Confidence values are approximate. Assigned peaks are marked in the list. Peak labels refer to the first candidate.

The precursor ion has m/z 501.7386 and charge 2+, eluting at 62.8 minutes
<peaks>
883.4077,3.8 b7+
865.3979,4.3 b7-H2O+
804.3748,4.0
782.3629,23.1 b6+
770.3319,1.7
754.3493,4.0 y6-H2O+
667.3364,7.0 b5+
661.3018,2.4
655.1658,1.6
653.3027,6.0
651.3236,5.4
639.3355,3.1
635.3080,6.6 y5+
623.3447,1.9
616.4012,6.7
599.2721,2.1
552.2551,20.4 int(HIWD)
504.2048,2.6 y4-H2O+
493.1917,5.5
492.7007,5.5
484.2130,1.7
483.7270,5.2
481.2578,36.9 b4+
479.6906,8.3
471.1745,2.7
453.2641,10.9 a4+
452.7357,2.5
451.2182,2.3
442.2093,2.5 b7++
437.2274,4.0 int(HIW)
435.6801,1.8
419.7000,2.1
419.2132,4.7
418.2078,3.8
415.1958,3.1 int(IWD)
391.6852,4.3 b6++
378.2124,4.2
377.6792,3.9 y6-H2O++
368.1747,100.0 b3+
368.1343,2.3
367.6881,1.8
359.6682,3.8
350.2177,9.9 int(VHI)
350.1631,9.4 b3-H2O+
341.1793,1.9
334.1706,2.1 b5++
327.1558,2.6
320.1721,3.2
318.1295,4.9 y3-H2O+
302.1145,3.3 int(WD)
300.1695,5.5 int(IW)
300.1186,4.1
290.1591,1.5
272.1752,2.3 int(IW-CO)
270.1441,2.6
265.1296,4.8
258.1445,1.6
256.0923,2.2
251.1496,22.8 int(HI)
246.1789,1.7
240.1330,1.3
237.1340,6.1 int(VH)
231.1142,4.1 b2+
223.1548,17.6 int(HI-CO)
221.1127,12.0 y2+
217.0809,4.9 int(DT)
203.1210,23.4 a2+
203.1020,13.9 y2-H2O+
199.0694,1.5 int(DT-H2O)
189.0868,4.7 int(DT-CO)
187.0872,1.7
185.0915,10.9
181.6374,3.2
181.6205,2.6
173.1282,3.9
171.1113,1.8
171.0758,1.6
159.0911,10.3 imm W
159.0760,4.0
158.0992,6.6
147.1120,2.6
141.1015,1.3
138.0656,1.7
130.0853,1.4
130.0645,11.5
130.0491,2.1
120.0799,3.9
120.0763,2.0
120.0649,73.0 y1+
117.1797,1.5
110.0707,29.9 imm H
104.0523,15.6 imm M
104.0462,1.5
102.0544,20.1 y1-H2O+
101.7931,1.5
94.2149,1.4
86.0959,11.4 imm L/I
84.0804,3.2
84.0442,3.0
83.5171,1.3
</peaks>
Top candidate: MVHIWDTT, near certain
Formula: C45H67N11O13S; Calculated mass: 1001.4641 Da; Precursor mass error: -1.4 ppm; Cleavages seen: 6 of 7; Precursor neutral mass: 1001.463 Da; Specificity: one end was not made by the enzyme

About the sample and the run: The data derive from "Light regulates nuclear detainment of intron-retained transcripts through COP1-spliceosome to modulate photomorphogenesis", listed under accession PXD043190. Taxon: Arabidopsis thaliana. Enzyme: trypsin. Acquisition: HCD on Orbitrap Fusion.